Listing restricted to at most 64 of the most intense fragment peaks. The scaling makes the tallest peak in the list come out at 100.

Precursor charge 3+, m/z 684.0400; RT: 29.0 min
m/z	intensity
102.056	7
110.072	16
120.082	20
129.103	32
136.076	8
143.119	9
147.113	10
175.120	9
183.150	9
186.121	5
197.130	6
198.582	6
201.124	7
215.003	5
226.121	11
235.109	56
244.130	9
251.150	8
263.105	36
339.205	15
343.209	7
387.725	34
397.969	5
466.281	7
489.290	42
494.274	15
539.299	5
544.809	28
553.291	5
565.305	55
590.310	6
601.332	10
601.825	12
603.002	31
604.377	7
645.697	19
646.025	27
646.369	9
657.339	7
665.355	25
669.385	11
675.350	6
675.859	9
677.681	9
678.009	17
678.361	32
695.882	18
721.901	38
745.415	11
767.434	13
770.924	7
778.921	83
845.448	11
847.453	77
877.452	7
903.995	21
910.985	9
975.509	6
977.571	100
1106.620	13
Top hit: DKLHNLQAAVADFAGRPAR
ID confidence: secure
Mods: none
Molecular formula: C89H144N30O26
Precursor mass error: +5.5 ppm
Cleavages seen: 10 of 18
Protein match: WalW protein (C3Y92_01675, A0A4P6HGF5)
Order not fixed by the main ion series: A8-D12, F13-R16, P17-A18
Assigned peaks:
110.072 Imm-H
120.082 Imm-F
175.120 y(1)+
226.121 b(2)-H2O+
244.130 b(2)+
339.205 b(3)-H2O+
343.209 y(3)+
387.725 y(7)++
466.281 a(4)+
494.274 b(4)+
539.299 y(5)-NH3+
565.305 y(16)+++
590.310 b(5)-H2O+
601.332 y(12)++
603.002 y(17)+++
645.697 y(18)+++
665.355 y(13)++
678.361 precursor-NH3+++
721.901 y(14)++
778.921 y(15)++
845.448 b(16)-H2O++
847.453 y(16)++
903.995 y(17)++

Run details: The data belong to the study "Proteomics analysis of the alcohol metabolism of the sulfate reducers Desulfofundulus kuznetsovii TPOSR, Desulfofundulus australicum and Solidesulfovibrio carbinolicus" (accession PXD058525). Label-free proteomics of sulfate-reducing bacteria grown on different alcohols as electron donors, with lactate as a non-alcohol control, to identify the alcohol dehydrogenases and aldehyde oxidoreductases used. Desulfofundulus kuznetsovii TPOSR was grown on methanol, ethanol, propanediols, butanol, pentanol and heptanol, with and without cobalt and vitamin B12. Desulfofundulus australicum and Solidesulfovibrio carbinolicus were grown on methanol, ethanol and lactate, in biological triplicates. The sample: material: cells; genotype: wild type; treatment: electron donor: methanol; dose: 20 mM; medium: sulfate basal medium with cobalt and vitamin B12; time: mid-exponential phase. Digestion: trypsin. These are HCD spectra acquired on Orbitrap Exploris 480.